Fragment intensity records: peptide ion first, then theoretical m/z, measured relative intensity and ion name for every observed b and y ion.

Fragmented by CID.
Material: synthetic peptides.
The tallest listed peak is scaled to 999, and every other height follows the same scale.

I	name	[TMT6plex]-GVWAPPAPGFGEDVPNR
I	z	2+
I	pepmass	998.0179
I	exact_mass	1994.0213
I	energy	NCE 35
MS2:
287.1917, 30 b1
386.2601, 230 b2
485.2831, 340 y4
544.2620, 120 y10^2
572.3394, 400 b3
600.3100, 30 y5
643.3765, 689 b4
676.8333, 90 y13^2
740.4293, 30 b5
786.3741, 20 y7
908.5192, 130 b7
1062.5934, 10 b9
1087.5167, 210 y10
1158.5538, 70 y11
1209.6617, 20 b10
1255.6066, 100 y12
1352.6593, 999 y13
1395.7258, 20 b12
1423.6964, 130 y14
1510.7528, 200 b13
1609.8212, 140 b14
1708.8442, 10 y16
$$$$

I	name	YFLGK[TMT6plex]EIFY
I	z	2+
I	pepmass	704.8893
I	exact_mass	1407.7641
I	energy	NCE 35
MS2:
311.1390, 90 b2
329.1496, 270 y2
419.7549, 10 b5^2
424.2231, 50 b3
442.2336, 20 y3
484.2762, 110 b6^2
493.2814, 20 y6^2
540.8182, 370 b7^2
549.8235, 430 y7^2
571.2762, 50 y4
614.3524, 999 b8^2
623.3577, 110 y8^2
838.5024, 80 b5
928.5341, 30 y5
967.5450, 100 b6
985.5556, 160 y6
1080.6292, 430 b7
1098.6396, 60 y7
$$$$

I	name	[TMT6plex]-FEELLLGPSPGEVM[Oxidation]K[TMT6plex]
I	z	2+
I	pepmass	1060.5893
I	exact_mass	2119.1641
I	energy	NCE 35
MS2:
376.2757, 60 y1
377.2386, 30 b1
506.2812, 90 b2
523.3112, 30 y2
622.3796, 50 y3
635.3238, 260 b3
748.4079, 350 b4
808.4436, 10 y5
861.4919, 719 b5
905.4964, 190 y6
974.5760, 999 b6
992.5284, 50 y7
1031.5974, 539 b7
1089.5812, 240 y8
1128.6503, 40 b8
1146.6027, 619 y9
1215.6823, 160 b9
1259.6866, 240 y10
1369.7565, 10 b11
1372.7708, 110 y11
1485.8549, 50 y12
1498.7991, 80 b12
1597.8674, 60 b13
1614.8975, 30 y13
1743.9401, 10 y14
1744.9028, 20 b14
$$$$

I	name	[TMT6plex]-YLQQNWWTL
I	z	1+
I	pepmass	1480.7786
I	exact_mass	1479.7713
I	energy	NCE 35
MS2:
506.3176, 60 b2
634.3762, 170 b3
762.4348, 220 b4
876.4777, 569 b5
1062.5570, 999 b6
1088.5524, 10 y8
1248.6364, 989 b7
1349.6840, 729 b8
$$$$

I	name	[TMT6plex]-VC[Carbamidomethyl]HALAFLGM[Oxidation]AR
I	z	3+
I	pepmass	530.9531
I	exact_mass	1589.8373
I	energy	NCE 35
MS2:
313.6677, 440 b3^2
329.2386, 10 b1
349.1863, 809 b4^2
355.6863, 10 y6^2
393.1915, 30 y3
405.7283, 659 b5^2
441.2469, 999 b6^2
450.2129, 390 y4
483.2655, 20 y9^2
489.2693, 70 b2
514.7811, 480 b7^2
563.2970, 220 y5
571.3231, 220 b8^2
599.8339, 50 b9^2
626.3282, 110 b3
673.3516, 20 b10^2
697.3653, 50 b4
708.8701, 20 b11^2
710.3654, 340 y6
781.4025, 340 y7
881.4865, 20 b6
894.4866, 150 y8
965.5237, 20 y9
$$$$

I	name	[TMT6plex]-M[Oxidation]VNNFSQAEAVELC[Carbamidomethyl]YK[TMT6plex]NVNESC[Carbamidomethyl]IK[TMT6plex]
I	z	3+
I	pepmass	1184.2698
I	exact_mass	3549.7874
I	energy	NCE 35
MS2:
376.2757, 250 y1
736.4225, 500 y4
856.9739, 250 y10^2
936.9893, 500 y11^2
979.5080, 749 y6
993.5312, 999 y12^2
1058.0526, 749 y13^2
1137.5560, 250 b8
1143.1053, 999 y15^2
1192.6194, 500 y8
1207.6266, 250 y16^2
1237.1165, 250 b17^2
1243.1451, 250 y17^2
1266.5986, 250 b9
1286.6506, 500 b18^2
1343.6721, 250 b19^2
1350.6906, 749 y19^2
1408.1934, 500 b20^2
1481.2462, 500 y21^2
1538.2676, 749 y22^2
1587.8019, 500 y23^2
1588.2667, 999 b23^2
$$$$

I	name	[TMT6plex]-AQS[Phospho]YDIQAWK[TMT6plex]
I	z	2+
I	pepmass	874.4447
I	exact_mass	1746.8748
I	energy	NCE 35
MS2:
301.2073, 190 b1
376.2757, 879 y1
429.2659, 290 b2
562.3550, 669 y2
576.8162, 20 y7^2
596.2643, 80 b3
633.3922, 759 y3
660.3154, 460 y8^2
724.3447, 30 y9^2
759.3276, 160 b4
761.4507, 699 y4
874.5348, 30 y5
987.4386, 290 b6
989.5618, 440 y6
1115.4972, 260 b7
1152.6251, 999 y7
1186.5343, 220 b8
1319.6234, 110 y8
1372.6136, 250 b9
$$$$

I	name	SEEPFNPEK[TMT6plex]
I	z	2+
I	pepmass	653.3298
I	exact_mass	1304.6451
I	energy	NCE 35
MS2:
217.0819, 40 b2
346.1245, 30 b3
358.7107, 130 y4^2
376.2757, 140 y1
443.1772, 20 b4
480.7712, 939 y6^2
505.3183, 50 y2
545.2925, 260 y7^2
590.2457, 70 b5
602.3711, 999 y3
609.8138, 70 y8^2
704.2886, 380 b6
716.4140, 140 y4
801.3414, 20 b7
863.4824, 30 y5
930.3840, 60 b8
960.5352, 120 y6
$$$$

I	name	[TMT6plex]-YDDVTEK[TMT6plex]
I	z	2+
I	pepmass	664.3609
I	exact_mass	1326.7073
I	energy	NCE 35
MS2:
376.2757, 250 y1
393.2336, 100 b1
410.7343, 20 y5^2
505.3183, 100 y2
508.2605, 460 b2
606.3660, 230 y3
623.2874, 999 b3
705.4344, 769 y4
722.3558, 120 b4
820.4614, 410 y5
823.4035, 70 b5
935.4883, 180 y6
952.4461, 150 b6
$$$$

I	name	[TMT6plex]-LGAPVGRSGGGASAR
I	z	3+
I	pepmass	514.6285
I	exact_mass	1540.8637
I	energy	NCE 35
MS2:
175.1190, 180 y1
231.1270, 30 y5^2
246.1561, 20 y2
288.1484, 20 y7^2
331.6645, 30 y8^2
333.1881, 70 y3
343.2543, 170 b1
400.2757, 130 b2
404.2252, 50 y4
409.7150, 20 y9^2
438.2257, 50 y10^2
440.7820, 450 b7^2
461.2467, 230 y5
471.3128, 629 b3
484.2979, 120 b8^2
487.7599, 999 y11^2
518.2681, 60 y6
536.2863, 160 y12^2
541.3194, 60 b10^2
568.3656, 60 b4
569.8301, 110 b11^2
571.8049, 90 y13^2
575.2896, 310 y7
600.3156, 539 y14^2
605.3487, 320 b12^2
648.8647, 679 b13^2
662.3217, 470 y8
667.4340, 240 b5
684.3833, 470 b14^2
724.4555, 90 b6
818.4227, 60 y9
$$$$

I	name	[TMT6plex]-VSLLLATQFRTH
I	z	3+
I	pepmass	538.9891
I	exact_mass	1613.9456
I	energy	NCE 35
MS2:
156.0768, 119 y1
257.1244, 24 y2
329.2386, 24 b1
344.6799, 48 y5^2
395.2037, 190 y6^2
413.2256, 119 y3
416.2707, 48 b2
430.7223, 190 y7^2
487.2643, 380 y8^2
529.3547, 309 b3
560.2939, 404 y4
642.4388, 714 b4
643.8644, 95 y11^2
679.9215, 190 b10^2
688.3525, 476 y5
730.4454, 999 b11^2
755.5228, 404 b5
789.4002, 309 y6
826.5599, 166 b6
860.4373, 143 y7
927.6076, 71 b7
$$$$

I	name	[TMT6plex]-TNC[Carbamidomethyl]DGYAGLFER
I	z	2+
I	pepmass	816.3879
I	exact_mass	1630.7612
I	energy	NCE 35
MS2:
331.2179, 40 b1
445.2608, 30 b2
451.2299, 20 y3
514.2458, 10 y9^2
564.3140, 30 y4
605.2914, 40 b3
621.3355, 70 y5
692.3726, 70 y6
720.3184, 829 b4
777.3398, 50 b5
855.4359, 20 y7
912.4574, 999 y8
940.4032, 80 b6
1011.4403, 100 b7
1027.4844, 50 y9
1068.4618, 110 b8
1181.5459, 120 b9
1187.5150, 40 y10
1301.5579, 90 y11
1328.6143, 40 b10
1457.6569, 110 b11
$$$$

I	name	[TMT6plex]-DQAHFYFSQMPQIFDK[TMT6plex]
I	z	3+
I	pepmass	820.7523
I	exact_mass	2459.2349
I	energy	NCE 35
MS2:
341.1795, 30 b4^2
345.1971, 30 b1
376.2757, 220 y1
414.7137, 90 b5^2
473.2557, 40 b2
488.7869, 260 y6^2
491.3027, 70 y2
496.2454, 90 b6^2
544.2928, 30 b3
554.3071, 70 y7^2
569.7796, 150 b7^2
613.2956, 80 b8^2
618.3364, 80 y8^2
638.3711, 310 y3
661.8524, 30 y9^2
677.3249, 759 b9^2
681.3517, 70 b4
735.3867, 30 y10^2
742.8452, 899 b10^2
751.4551, 170 y4
791.3715, 60 b11^2
828.4202, 50 b5
855.4008, 200 b12^2
879.5137, 30 y5
890.4525, 10 y12^2
911.9429, 270 b13^2
958.9820, 60 y13^2
976.5665, 999 y6
985.4771, 100 b14^2
991.4835, 50 b6
994.5005, 10 y14^2
1042.9905, 90 b15^2
1058.5298, 10 y15^2
1107.6069, 120 y7
1138.5519, 50 b7
1225.5840, 20 b8
1235.6655, 20 y8
1322.6976, 30 y9
1353.6425, 30 b9
1469.7660, 10 y10
1484.6830, 170 b10
$$$$